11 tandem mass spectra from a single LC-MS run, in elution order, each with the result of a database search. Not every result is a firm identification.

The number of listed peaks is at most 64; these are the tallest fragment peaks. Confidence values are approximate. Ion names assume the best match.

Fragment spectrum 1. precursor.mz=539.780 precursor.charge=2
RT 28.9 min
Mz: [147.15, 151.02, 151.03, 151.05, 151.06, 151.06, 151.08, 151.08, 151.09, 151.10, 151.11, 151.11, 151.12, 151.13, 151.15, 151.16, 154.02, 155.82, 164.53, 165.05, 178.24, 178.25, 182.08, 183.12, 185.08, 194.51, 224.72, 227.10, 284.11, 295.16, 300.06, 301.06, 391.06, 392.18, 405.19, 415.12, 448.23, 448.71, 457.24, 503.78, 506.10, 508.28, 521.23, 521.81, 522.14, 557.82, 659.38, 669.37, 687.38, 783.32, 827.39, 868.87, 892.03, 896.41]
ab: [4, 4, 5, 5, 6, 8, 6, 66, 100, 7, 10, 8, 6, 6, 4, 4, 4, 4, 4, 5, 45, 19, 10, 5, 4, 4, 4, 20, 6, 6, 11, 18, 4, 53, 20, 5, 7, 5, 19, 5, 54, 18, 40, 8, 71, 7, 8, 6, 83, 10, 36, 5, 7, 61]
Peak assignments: none
Peptide call: no reliable match
Neutral mass: 1077.545 Da

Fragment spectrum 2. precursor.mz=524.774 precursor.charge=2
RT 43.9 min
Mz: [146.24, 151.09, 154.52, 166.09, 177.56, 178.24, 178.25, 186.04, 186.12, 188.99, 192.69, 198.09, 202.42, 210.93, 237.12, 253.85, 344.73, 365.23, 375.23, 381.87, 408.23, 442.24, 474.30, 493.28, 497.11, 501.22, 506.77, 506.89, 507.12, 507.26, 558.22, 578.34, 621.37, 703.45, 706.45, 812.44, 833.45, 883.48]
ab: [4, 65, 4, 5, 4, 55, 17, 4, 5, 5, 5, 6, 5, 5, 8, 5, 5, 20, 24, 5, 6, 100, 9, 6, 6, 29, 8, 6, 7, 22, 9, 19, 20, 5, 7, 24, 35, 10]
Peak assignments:
- y1 +F, 166.09
- y2 +A, 237.12
- y9, 833.45
- b9, 812.44
- b10 +A, 883.48
- b2-18, 198.09
Peptide call: NTIGQVAAGAF
Posterior probability: 45%
Close rivals: another sequence or form (55%)
Neutral mass: 1047.533 Da

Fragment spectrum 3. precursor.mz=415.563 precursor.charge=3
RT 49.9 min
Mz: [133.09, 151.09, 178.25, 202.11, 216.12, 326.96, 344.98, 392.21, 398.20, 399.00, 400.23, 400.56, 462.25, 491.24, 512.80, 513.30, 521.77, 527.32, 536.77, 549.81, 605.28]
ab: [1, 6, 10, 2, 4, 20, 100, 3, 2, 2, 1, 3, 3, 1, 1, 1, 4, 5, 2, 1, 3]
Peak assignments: none
Peptide call: unknown
Neutral mass: 1243.667 Da

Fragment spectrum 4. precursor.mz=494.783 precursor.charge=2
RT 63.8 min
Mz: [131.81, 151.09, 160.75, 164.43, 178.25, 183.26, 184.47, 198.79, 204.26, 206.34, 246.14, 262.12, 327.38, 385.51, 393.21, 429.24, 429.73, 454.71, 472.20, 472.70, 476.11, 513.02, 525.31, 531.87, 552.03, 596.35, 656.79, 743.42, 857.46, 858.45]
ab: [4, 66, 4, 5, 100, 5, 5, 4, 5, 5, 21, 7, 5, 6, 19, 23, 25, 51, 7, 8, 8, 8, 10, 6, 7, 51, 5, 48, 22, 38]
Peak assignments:
- y2 +NI, 246.14
- y3 +F, 393.21
- b5, 525.31
- b6 +A, 596.35
- b7 +F, 743.42
- b8 +N, 857.46
- b8^2+, 429.24
Peptide call: RASPLAFNI
Posterior probability: 85%
Close rivals: another sequence or form (15%)
Modified residues: none | Backbone bonds with an ion: 4 of 8 | Protein: Meiosis regulator and mRNA stability factor 1 (MARF1, Q9Y4F3) | Neutral mass: 987.551 Da | Residues whose order the peaks leave open: R1-L5

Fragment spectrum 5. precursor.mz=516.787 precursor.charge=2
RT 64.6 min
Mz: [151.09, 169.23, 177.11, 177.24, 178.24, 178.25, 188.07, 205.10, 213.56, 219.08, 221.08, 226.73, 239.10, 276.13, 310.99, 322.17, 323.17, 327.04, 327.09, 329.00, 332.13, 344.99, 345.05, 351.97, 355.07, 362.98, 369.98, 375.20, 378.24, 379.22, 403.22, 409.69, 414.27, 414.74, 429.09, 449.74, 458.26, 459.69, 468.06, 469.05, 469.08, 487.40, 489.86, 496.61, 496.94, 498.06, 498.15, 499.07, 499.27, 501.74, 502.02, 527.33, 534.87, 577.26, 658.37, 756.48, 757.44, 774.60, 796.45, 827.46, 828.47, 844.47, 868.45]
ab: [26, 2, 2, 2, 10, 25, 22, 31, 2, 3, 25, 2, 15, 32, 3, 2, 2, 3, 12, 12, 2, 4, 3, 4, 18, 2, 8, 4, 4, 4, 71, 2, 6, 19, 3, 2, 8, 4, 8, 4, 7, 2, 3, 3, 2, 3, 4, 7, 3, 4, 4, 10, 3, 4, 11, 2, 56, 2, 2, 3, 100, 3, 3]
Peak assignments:
- y1 +W, 205.10
- y2 +A, 276.13
- y3 +V, 375.20
- b5, 527.33
- b6 +M, 658.37
- b7 +V, 757.44
- b7^2+, 379.22
- b8 +A, 828.47
- b8^2+, 414.74
Peptide call: RAVTVMVAW
Posterior probability: 85%
Close rivals: another sequence or form (15%)
Modified residues: none | Backbone bonds with an ion: 4 of 8 | Protein: E3 ubiquitin-protein ligase MARCHF6 (MARCHF6, O60337) | Neutral mass: 1031.559 Da | Residues whose order the peaks leave open: R1-V5

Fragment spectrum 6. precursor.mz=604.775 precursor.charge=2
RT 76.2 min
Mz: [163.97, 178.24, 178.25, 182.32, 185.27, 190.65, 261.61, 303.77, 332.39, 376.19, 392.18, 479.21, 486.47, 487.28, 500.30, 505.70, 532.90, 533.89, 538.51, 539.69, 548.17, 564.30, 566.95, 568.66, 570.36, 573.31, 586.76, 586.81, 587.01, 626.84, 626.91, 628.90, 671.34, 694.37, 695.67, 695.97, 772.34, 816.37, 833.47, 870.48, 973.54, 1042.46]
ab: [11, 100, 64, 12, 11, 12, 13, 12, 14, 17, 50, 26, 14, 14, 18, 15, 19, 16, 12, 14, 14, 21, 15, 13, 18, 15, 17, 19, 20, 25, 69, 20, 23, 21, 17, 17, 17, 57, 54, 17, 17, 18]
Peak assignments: none
Peptide call: not identified
Neutral mass: 1207.535 Da

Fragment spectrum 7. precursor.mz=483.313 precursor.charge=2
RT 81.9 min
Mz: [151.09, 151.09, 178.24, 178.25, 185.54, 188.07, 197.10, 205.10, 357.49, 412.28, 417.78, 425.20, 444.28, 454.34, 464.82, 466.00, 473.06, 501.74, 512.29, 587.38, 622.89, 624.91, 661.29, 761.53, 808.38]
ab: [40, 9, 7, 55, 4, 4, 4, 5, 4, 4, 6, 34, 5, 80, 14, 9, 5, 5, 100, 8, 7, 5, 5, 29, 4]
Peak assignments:
- y1 +W, 205.10
- y4 +PPL, 512.29
- b4, 454.34
- b7 +PPL, 761.53
Peptide call: KVLLPPLW
Posterior probability: 60%
Close rivals: another sequence or form (40%)
Neutral mass: 964.611 Da

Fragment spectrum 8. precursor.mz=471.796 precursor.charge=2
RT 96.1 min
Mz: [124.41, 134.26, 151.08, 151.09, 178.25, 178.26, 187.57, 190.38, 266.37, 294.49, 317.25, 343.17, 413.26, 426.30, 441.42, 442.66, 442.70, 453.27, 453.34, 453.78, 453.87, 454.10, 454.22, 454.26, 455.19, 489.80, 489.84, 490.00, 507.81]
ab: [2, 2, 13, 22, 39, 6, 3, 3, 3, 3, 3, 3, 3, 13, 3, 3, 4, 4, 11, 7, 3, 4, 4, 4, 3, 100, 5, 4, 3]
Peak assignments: none
Peptide call: none found
Neutral mass: 941.577 Da

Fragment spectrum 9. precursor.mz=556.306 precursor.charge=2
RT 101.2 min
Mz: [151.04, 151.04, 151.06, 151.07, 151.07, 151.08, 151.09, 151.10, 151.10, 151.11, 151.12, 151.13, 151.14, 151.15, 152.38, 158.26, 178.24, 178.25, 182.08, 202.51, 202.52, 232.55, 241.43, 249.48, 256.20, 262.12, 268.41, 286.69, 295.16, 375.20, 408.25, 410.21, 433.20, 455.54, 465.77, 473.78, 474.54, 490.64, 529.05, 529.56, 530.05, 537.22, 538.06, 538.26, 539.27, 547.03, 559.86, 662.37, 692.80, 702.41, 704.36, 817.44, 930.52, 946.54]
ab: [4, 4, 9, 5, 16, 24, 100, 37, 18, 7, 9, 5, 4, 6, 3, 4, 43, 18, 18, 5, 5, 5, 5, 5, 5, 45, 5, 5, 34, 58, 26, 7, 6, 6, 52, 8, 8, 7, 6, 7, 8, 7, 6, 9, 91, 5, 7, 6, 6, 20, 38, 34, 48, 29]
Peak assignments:
- y1 +Y, 182.08
- y2 +L, 295.16
- y3 +L, 408.25
- b3 +FIN, 375.20
- b6 +LTD, 704.36
- b7 +L, 817.44
- b8 +L, 930.52
Peptide call: FINLTDLLY
Posterior probability: 80%
Close rivals: another sequence or form (20%)
Neutral mass: 1110.597 Da

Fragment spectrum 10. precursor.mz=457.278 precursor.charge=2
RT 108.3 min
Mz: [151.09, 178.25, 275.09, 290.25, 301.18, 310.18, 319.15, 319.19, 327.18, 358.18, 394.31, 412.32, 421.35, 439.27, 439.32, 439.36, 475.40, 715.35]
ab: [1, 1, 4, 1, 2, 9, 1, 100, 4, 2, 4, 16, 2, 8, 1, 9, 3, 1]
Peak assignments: none
Peptide call: unknown
Neutral mass: 912.541 Da

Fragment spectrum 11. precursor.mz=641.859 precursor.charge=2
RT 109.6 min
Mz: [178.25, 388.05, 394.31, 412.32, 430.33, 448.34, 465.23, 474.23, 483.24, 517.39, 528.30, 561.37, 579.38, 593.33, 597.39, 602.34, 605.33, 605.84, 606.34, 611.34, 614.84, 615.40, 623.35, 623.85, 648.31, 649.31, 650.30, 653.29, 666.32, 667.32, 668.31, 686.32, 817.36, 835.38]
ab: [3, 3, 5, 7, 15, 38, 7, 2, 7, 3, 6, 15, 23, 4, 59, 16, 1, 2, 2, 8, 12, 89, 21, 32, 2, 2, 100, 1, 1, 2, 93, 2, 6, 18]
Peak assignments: none
Peptide call: unknown
Neutral mass: 1281.703 Da

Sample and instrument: Source species: Homo sapiens. Conditions of this sample: material: CD34-enriched hematopoietic progenitor cells from mobilized blood; clinical group: benign (no hematological malignancy); extract: HLA class I peptides (W6/32 immunoaffinity); method: nano-LC-MS/MS, Orbitrap Fusion Lumos, CID, positive. Note that the peptides were measured with no protease digestion. The fragments were produced by CID.